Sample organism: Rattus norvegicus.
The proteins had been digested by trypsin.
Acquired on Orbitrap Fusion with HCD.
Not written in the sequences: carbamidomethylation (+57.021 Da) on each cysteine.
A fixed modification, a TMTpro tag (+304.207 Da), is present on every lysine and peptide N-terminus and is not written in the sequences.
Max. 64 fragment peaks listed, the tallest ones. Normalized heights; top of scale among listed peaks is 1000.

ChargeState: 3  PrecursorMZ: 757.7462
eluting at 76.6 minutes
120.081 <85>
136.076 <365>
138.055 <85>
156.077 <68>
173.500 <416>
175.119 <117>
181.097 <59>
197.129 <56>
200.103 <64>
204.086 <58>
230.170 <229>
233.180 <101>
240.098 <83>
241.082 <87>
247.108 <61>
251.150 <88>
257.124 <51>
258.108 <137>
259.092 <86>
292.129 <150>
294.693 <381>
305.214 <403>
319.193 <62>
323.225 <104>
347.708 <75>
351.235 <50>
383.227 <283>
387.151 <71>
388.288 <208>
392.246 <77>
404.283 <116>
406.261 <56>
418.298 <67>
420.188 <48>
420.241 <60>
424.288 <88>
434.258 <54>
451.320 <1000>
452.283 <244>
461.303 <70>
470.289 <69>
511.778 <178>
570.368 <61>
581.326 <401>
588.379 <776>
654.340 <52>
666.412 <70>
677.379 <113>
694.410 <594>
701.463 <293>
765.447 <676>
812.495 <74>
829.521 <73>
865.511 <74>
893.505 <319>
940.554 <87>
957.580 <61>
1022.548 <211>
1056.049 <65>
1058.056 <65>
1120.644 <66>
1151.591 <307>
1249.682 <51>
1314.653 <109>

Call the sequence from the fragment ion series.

The precursor's neutral mass is 2270.217 Da, given m/z 757.7462 and charge 3+.

y series read C-terminus first; origin at water plus a proton (19.018):
y1 451.320: +432.302 = K(+304.21)
y2 588.379: +137.059 = H
y3 701.463: +113.084 = L/I
y4 829.521: +128.058 = Q
y5 957.580: +128.059 = Q
y6 1120.644: +163.064 = Y
y7 1249.682: +129.038 = E
Whole peptide (MH+) minus the last y ion: 1021.54 = a gap, not read here

The b ions, taken from the N-terminus, build up from a proton (1.007):
b1 452.283: +451.276 = F with the terminal +304.21
b2 581.326: +129.043 = E
b3 694.410: +113.084 = L/I
b4 765.447: +71.037 = A
b5 893.505: +128.058 = Q
b6 1022.548: +129.043 = E
b7 1151.591: +129.043 = E
b8 1314.653: +163.062 = Y

The matched peptide is FELAQEEYQQLHK, calculated mass 2270.219 Da. Note that the steps do not separate L from I.

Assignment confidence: 0.99
Peak labels:
451.320: y1
588.379: y2
765.447: b4
694.410: b3
305.214: whole tag
581.326: b2
294.693: y2^2
136.076: imm. Y
893.505: b5
1151.591: b7
701.463: y3
452.283: b1
1022.548: b6
292.129: internal YQ
258.108: internal QE
1314.653: b8
251.150: internal LH
424.288: a1
940.554: y5-17
241.082: internal EE-18
259.092: internal EE
120.081: imm. F
240.098: internal QE-18
812.495: y4-17
865.511: a5
829.521: y4
387.151: internal QEE
666.412: a3
1120.644: y6
200.103: internal AQ
957.580: y5
570.368: y2-18
257.124: internal QQ
1249.682: y7
351.235: y3^2
420.188: internal YQQ